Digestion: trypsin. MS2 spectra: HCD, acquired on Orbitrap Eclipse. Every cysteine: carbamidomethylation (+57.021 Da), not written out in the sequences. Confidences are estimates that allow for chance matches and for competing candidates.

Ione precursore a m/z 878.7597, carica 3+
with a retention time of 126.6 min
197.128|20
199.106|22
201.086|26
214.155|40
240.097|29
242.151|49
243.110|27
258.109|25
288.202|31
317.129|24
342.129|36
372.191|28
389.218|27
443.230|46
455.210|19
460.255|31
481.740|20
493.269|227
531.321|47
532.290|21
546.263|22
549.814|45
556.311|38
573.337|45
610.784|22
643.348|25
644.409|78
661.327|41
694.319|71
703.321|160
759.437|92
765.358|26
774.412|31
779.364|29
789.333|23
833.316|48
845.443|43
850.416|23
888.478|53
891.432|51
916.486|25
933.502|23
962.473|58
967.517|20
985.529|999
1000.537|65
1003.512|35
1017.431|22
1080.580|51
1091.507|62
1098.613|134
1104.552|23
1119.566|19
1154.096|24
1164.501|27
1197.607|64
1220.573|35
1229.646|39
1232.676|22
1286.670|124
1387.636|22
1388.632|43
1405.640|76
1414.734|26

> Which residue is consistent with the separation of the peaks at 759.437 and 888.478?
Gap: 129.041 | Match: glutamate (E) | Residue mass: 129.043

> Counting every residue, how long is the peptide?
Peptide length = 24 residues.

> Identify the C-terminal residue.
It is arginine (R).

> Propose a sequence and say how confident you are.
QLFALSCAAEEQGMLPEDLSGVIR [0.90]

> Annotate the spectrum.
| m/z | ion |
|---|---|
| 201.09 | int AE |
| 214.16 | a2 |
| 240.10 | int EQ-H2O |
| 242.15 | b2 |
| 258.11 | int EQ |
| 288.20 | y2 |
| 317.13 | int QGM |
| 342.13 | int PED |
| 372.19 | b3-NH3 |
| 389.22 | b3 |
| 443.23 | b4-NH3 |
| 455.21 | int LPED |
| 460.26 | b4 |
| 493.27 | y9++ |
| 531.32 | y5 |
| 549.81 | y10++ |
| 556.31 | b5-NH3 |
| 573.34 | b5 |
| 643.35 | b6-NH3 |
| 644.41 | y6 |
| 759.44 | y7 |
| 888.48 | y8 |
| 891.43 | b8 |
| 962.47 | b9 |
| 967.52 | y9-H2O |
| 985.53 | y9 |
| 1091.51 | b10 |
| 1098.61 | y10 |
| 1220.57 | b11 |
| 1229.65 | y11 |
| 1286.67 | y12 |
| 1387.64 | b13-H2O |
| 1405.64 | b13 |
| 1414.73 | y13 |

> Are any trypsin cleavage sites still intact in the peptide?
Missed cleavages: none.